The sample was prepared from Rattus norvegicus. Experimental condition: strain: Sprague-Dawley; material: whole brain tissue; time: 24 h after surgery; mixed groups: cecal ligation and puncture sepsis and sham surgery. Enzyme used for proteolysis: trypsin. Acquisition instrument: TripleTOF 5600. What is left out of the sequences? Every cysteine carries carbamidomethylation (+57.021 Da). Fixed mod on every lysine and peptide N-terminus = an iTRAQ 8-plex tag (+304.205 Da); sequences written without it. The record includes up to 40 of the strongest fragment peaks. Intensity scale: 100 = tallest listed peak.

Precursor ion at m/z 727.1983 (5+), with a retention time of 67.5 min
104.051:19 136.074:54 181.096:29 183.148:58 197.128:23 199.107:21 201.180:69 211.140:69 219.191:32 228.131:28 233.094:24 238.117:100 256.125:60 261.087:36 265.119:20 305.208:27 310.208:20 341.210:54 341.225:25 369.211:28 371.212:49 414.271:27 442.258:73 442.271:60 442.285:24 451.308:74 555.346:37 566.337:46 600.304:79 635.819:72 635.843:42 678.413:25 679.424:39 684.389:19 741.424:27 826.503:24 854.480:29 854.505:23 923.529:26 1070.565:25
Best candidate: HLEGLSEEAIMELNLPTGIPIVYELDK, probable, 90%
Modified residues: only the fixed ones; Formula: C150[13C]14H267N37[15N]2O50S; Precursor error: -3.5 ppm; Explained intensity: 56%; Bonds covered: 11 of 26; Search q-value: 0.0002; Neutral mass: 3630.955 Da; Order not shown by the fragments: S6-E7, I10-E24
Fragment assignments:
451.308: y1 +K
566.337: y2 +D
679.424: y3 +L
442.271: b1 +H
555.346: b2 +L
684.389: b3 +E
741.424: b4 +G
371.212: b4++
854.505: b5 +L
1070.565: b7 +SE
600.304: b8++ +E
635.843: b9++ +A
923.529: b6-H2O
414.271: a1
826.503: a5
238.117: internal PTG-H2O
256.125: internal PTG
310.208: internal PIV
369.211: internal LPTG
104.051: M immonium
136.074: Y immonium
305.208: tag ion